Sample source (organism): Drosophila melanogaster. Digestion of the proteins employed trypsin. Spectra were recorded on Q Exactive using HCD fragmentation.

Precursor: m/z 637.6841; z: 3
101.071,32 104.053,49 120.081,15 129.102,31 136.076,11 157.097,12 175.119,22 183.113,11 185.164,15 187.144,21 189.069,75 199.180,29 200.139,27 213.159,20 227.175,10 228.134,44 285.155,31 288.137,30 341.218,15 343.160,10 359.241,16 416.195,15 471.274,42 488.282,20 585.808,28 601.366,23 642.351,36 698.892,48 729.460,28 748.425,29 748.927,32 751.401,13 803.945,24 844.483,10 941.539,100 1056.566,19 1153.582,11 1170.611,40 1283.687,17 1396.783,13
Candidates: {"MGVQVLINDPDKLEAIR": "confident"}
Molecular formula: C83H143N23O26S; Precursor error: +0.5 ppm; Matched intensity: 93%; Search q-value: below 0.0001; Taxon: Drosophila melanogaster; Neutral mass: 1910.030 Da; Stretches of unproven order: M1-G2, A15-I16
Peak labels: 175.119 -> y1, 359.241 -> y3, 488.282 -> y4, 601.366 -> y5, 729.460 -> y6, 844.483 -> y7, 941.539 -> y8, 471.274 -> y8++, 1056.566 -> y9, 1170.611 -> y10, 585.808 -> y10++, 1283.687 -> y11, 642.351 -> y11++, 1396.783 -> y12, 698.892 -> y12++, 748.425 -> y13++, 189.069 -> b2, 288.137 -> b3, 416.195 -> b4, 1153.582 -> y10-NH3, 803.945 -> y14-NH3++, 129.102 -> GV-CO internal, 157.097 -> GV internal, 185.164 -> VL-CO internal, 199.180 -> LI-CO internal, 200.139 -> VQ-CO internal, 213.159 -> VL internal, 227.175 -> LI internal, 228.134 -> VQ internal, 285.155 -> GVQ internal, 341.218 -> QVL internal, 343.160 -> IND internal, 101.071 -> imm. Q, 104.053 -> imm. M, 748.927 -> y13++ isotope